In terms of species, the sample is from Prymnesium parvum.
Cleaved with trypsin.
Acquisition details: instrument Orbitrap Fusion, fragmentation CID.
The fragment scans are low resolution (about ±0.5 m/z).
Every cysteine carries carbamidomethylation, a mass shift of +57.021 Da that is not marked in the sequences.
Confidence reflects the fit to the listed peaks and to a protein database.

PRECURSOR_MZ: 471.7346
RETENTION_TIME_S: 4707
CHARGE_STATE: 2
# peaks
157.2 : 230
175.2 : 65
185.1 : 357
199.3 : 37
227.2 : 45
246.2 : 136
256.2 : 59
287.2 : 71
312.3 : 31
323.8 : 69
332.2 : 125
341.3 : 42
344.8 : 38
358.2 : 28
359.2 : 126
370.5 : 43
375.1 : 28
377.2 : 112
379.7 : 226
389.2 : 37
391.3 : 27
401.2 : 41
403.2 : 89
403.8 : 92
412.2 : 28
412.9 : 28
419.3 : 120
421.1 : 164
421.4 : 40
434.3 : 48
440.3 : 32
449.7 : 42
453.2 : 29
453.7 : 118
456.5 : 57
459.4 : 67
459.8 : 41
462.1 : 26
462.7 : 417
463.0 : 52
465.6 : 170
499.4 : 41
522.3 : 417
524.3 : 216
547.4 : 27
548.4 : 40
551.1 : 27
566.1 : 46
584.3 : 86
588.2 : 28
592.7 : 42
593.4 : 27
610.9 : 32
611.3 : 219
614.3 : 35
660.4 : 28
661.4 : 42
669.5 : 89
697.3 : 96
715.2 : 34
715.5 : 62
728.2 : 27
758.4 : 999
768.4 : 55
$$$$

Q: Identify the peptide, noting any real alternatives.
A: {"AIFSFSDR": "confident, 99%"}

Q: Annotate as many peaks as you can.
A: 175.2 y(1), 377.2 y(3), 524.3 y(4), 611.3 y(5), 758.4 y(6), 379.7 y(6) 2+, 185.1 b(2), 332.2 b(3), 419.3 b(4), 768.4 b(7), 359.2 y(3)-H2O, 401.2 b(4)-H2O, 548.4 b(5)-H2O, 157.2 a(2) or y(1)-H2O, 462.7 parent-H2O 2+